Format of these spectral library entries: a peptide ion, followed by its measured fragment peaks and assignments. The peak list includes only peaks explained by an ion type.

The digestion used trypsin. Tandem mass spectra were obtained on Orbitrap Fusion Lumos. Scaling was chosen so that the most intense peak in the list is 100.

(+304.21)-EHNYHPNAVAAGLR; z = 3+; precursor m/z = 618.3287
110.071: 28 immonium H
286.163: 9 b(2)++
343.185: 33 b(3)++
434.258: 12 b(1)
487.299: 9 y(5)
493.245: 10 b(5)++
571.318: 15 b(2)
657.407: 12 y(7)
685.364: 31 b(3)
771.450: 12 y(8)
820.432: 15 a(4)
848.428: 24 b(4)
868.498: 100 y(9)
985.478: 12 b(5)
1005.566: 10 y(10)
Assignment confidence: 99%